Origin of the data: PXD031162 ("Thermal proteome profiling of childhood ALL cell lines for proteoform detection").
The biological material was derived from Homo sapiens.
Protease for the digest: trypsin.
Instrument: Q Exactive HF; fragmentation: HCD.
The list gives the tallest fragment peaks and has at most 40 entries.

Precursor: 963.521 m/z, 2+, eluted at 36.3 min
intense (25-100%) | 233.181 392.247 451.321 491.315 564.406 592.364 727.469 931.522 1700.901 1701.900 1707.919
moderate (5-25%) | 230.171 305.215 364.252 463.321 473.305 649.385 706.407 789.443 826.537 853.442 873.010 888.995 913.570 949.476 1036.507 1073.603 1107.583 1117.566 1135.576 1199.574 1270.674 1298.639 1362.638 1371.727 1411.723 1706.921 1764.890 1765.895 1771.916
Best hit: [TMTpro]-SVTGGM[Oxidation]C[Carbamidomethyl]SVYLK[TMTpro] 99%
Modified residues: a TMTpro tag on the N-terminus, oxidation on M6, carbamidomethylation on C7 and a TMTpro tag on K12; Chemical formula: C71[13C]14H142N16[15N]4O25S2; Explained intensity: 72%; Cleavages seen: 11 of 11; Protein: Transcription elongation factor SPT5 (SUPT5H, O00267); Precursor neutral mass: 1925.027 Da
Explained peaks:
ion	m/z
y1	451.321
y2	564.406
y3	727.469
y4	826.537
y5	913.570
y6	1073.603
b1	392.247
b2	491.315
b3	592.364
b4	649.385
b5	706.407
b6	853.442
b9	1199.574
b10	1362.638
y9-CH4SO	1270.674
y10-CH4SO	1371.727
b2-H2O	473.305
b6-CH4SO	789.443
b7-CH4SO	949.476
b8-CH4SO	1036.507
b9-CH4SO	1135.576
b10-CH4SO	1298.639
b11-CH4SO	1411.723
a1	364.252
a2	463.321
precursor-CH4SO^2+	931.522
cleaved tag	305.215